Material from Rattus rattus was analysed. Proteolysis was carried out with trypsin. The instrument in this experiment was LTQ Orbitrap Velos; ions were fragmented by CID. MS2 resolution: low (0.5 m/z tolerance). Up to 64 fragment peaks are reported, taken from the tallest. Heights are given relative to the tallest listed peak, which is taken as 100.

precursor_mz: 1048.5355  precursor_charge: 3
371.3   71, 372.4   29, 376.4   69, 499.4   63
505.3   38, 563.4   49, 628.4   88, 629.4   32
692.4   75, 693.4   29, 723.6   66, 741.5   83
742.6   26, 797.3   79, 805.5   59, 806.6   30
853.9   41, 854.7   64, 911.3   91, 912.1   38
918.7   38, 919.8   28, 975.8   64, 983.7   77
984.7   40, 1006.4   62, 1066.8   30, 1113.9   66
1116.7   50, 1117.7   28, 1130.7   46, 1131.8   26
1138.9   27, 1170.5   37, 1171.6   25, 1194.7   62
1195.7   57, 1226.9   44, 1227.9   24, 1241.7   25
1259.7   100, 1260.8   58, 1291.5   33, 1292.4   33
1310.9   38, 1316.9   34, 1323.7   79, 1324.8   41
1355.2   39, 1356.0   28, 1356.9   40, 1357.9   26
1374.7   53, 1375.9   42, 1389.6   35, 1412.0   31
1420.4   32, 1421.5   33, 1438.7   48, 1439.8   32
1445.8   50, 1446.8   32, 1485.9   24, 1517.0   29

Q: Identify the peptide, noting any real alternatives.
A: (+304.21)-AEVNRIESLEFLDEM(+15.99)ELLEQLM(+15.99)R - 0.99

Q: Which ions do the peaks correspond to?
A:
- 563.4: y4
- 692.4: y5
- 805.5: y6
- 918.7: y7
- 1194.7: y9
- 1323.7: y10
- 1438.7: y11
- 376.4: b1
- 505.3: b2
- 1116.7: b7
- 1316.9: b9
- 1445.8: b10
- 723.6: b10^2
- 797.3: b11^2
- 853.9: b12^2
- 911.3: b13^2
- 975.8: b14^2
- 1113.9: b16^2
- 1170.5: b17^2
- 1226.9: b18^2
- 1291.5: b19^2
- 1355.2: b20^2
- 1412.0: b21^2
- 693.4: y5 isotope
- 806.6: y6 isotope
- 919.8: y7 isotope
- 1117.7: b7 isotope
- 1195.7: y9 isotope
- 1324.8: y10 isotope
- 1439.8: y11 isotope
- 1446.8: b10 isotope

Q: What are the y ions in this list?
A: y4, y5, y6, y7, y9, y10 and y11.

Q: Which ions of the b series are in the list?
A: b1, b2, b7, b9, b10, b11, b12, b13, b14, b16, b17, b18, b19, b20 and b21.

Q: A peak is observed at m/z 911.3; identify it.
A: At m/z 911.3 the ion is b13^2, which denotes the first 13 residues (AEVNRIESLEFLD), charge 2+.

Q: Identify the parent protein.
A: Leucine carboxyl methyltransferase 1 (Lcmt1, Q6P4Z6, Rattus norvegicus), residues 289 to 311.